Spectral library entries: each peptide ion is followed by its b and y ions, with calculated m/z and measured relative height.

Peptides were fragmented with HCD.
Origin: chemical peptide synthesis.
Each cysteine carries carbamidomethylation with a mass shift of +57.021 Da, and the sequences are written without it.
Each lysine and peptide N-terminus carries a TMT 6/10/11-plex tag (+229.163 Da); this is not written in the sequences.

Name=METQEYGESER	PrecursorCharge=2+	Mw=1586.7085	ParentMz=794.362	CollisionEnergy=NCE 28
mz | Abundance | Ion
:-: | :-: | :-:
304.162 | 9 | y2
361.211 | 47 | b1
391.194 | 58 | y3
490.253 | 60 | b2
520.236 | 5 | y4
577.258 | 18 | y5
591.301 | 28 | b3
719.360 | 42 | b4
740.321 | 60 | y6
848.402 | 100 | b5
869.364 | 18 | y7
997.422 | 17 | y8
1011.465 | 35 | b6
1068.487 | 27 | b7
1098.470 | 52 | y9
1197.530 | 37 | b8
1227.512 | 45 | y10
1284.562 | 11 | b9
1413.604 | 34 | b10

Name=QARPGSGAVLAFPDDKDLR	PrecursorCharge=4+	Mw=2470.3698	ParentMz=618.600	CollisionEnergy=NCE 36
mz | Abundance | Ion
:-: | :-: | :-:
120.081 | 11 | imm(F)
175.119 | 11 | y1
288.203 | 73 | y2
293.187 | 5 | b3++
358.229 | 2 | b1
380.748 | 6 | y4++
429.266 | 2 | b2
438.261 | 13 | y5++
442.251 | 1 | b7++
477.770 | 4 | b8++
527.304 | 12 | b9++
544.301 | 5 | y7++
583.846 | 19 | b10++
585.367 | 2 | b3
617.835 | 3 | y8++
619.364 | 100 | b11++
653.354 | 6 | y9++
690.390 | 2 | b16+++
692.899 | 13 | b12++
705.390 | 2 | y18+++
709.896 | 5 | y10++
728.732 | 54 | b17+++
759.430 | 2 | y11++
766.427 | 4 | b18+++
798.938 | 8 | b14++
823.459 | 2 | y13++
856.452 | 6 | b15++
866.975 | 1 | y14++
944.012 | 3 | y16++
954.532 | 1 | b8
1053.600 | 3 | b9
1087.594 | 3 | y7
1166.684 | 1 | b10
1234.663 | 1 | y8
1237.721 | 4 | b11
1384.790 | 2 | b12

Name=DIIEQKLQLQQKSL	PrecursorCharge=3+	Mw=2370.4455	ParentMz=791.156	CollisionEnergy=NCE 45
mz | Abundance | Ion
:-: | :-: | :-:
345.197 | 100 | b1
458.281 | 45 | b2
571.365 | 24 | b3
576.392 | 16 | y3
593.366 | 22 | b6++
593.871 | 11 | y8++
649.908 | 12 | b7++
700.408 | 32 | b4
704.450 | 9 | y4
713.937 | 20 | b8++
770.479 | 4 | b9++
828.466 | 18 | b5
832.509 | 12 | y5
834.508 | 3 | b10++
945.593 | 12 | y6
1073.652 | 5 | y7
1186.736 | 7 | y8

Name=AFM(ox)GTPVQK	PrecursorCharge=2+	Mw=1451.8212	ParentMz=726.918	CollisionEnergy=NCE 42
mz | Abundance | Ion
:-: | :-: | :-:
301.207 | 87 | b1
350.731 | 2 | y4++
376.276 | 55 | y1
448.276 | 49 | b2
504.334 | 49 | y2
595.311 | 4 | b3
603.403 | 7 | y3
652.333 | 4 | b4
700.456 | 100 | y4
753.380 | 7 | b5
801.503 | 6 | y5
858.525 | 17 | y6

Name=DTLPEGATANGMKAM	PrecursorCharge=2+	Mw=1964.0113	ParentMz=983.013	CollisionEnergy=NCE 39
mz | Abundance | Ion
:-: | :-: | :-:
345.197 | 91 | b1
446.245 | 100 | b2
559.329 | 51 | b3
578.353 | 21 | y3
709.394 | 5 | y4
766.415 | 15 | y5
785.424 | 12 | b5
842.446 | 6 | b6
872.969 | 7 | b13++
880.458 | 14 | y6
913.483 | 4 | b7
951.495 | 11 | y7
1014.531 | 5 | b8
1052.543 | 7 | y8
1085.568 | 4 | b9
1406.697 | 17 | y12

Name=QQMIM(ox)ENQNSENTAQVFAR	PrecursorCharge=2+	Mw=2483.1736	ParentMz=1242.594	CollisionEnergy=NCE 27
mz | Abundance | Ion
:-: | :-: | :-:
175.119 | 40 | y1
246.156 | 20 | y2
358.229 | 80 | b1
393.224 | 60 | y3
486.287 | 60 | b2
492.293 | 40 | y4
617.328 | 60 | b3
620.352 | 20 | y5
691.389 | 20 | y6
730.412 | 100 | b4
877.447 | 20 | b5
906.479 | 40 | y8
1006.490 | 20 | b6
1122.554 | 20 | y10

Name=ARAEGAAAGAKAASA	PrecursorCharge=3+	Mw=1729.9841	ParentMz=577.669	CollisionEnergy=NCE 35
mz | Abundance | Ion
:-: | :-: | :-:
177.087 | 62 | y2
229.158 | 23 | b2++
248.124 | 12 | y3
301.207 | 8 | b1
329.198 | 96 | b4++
357.708 | 27 | b5++
393.227 | 46 | b6++
428.746 | 100 | b7++
464.264 | 65 | b8++
492.775 | 77 | b9++
528.293 | 35 | b10++
657.388 | 23 | b4
676.419 | 42 | y5
706.922 | 88 | b11++
742.441 | 65 | b12++
747.456 | 31 | y6
777.959 | 46 | b13++
785.447 | 27 | b6
804.478 | 65 | y7
856.484 | 27 | b7
875.515 | 46 | y8
927.521 | 19 | b8
946.552 | 19 | y9
984.542 | 19 | b9
1055.579 | 12 | b10
1074.610 | 23 | y11

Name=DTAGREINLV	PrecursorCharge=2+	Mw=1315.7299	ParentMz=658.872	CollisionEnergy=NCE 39
mz | Abundance | Ion
:-: | :-: | :-:
118.086 | 6 | y1
231.170 | 20 | y2
345.197 | 100 | b1
365.706 | 43 | b5++
430.227 | 26 | b6++
446.245 | 25 | b2
486.769 | 8 | b7++
517.282 | 37 | b3
543.791 | 38 | b8++
574.303 | 23 | b4
587.340 | 3 | y5
600.333 | 24 | b9++
730.405 | 1 | b5
800.462 | 4 | y7
859.447 | 2 | b6
871.500 | 6 | y8
972.547 | 34 | y9
1086.574 | 2 | b8